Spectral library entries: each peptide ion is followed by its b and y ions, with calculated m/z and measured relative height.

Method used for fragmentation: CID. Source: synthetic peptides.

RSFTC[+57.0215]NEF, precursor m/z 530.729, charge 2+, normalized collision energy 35
166.086, 320 y1+
244.140, 180 b2+
295.129, 50 y2+
326.647, 10 b5++
383.669, 50 b6++
391.209, 100 b3+
409.172, 50 y3+
448.190, 999 b7++
492.257, 130 b4+
569.202, 110 y4+
652.287, 230 b5+
670.250, 80 y5+
766.330, 170 b6+
895.373, 769 b7+

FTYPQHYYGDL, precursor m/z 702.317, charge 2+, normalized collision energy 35
247.129, 50 y2+
249.123, 90 b2+
304.150, 50 y3+
412.187, 40 b3+
467.214, 70 y4+
496.727, 50 y8++
550.745, 50 b8++
578.259, 689 y9++
579.256, 10 b9++
628.783, 70 y10++
630.277, 70 y5+
637.298, 839 b5+
767.336, 100 y6+
774.357, 80 b6+
895.394, 20 y7+
937.420, 110 b7+
992.447, 999 y8+
1100.484, 260 b8+
1155.510, 270 y9+
1157.505, 90 b9+
1256.558, 20 y10+
1272.532, 30 b10+

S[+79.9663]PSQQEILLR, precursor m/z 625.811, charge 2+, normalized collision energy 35
265.058, 130 b2+
288.203, 320 y2+
322.211, 20 y5++
352.090, 40 b3+
386.240, 60 y6++
401.287, 669 y3+
450.269, 370 y7++
480.149, 140 b4+
493.785, 999 y8++
514.371, 360 y4+
542.311, 100 y9++
608.208, 999 b5+
643.414, 380 y5+
737.250, 150 b6+
771.472, 739 y6+
850.334, 140 b7+
899.531, 370 y7+
963.418, 90 b8+
986.563, 120 y8+
1076.502, 140 b9+

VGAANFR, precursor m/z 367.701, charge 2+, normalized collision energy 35
157.097, 480 b2+
175.119, 110 y1+
228.134, 240 b3+
254.137, 30 y4++
289.656, 270 y5++
299.171, 140 b4+
318.167, 70 y6++
322.187, 120 y2+
413.214, 30 b5+
436.230, 390 y3+
507.267, 529 y4+
560.283, 10 b6+
578.305, 939 y5+
635.326, 999 y6+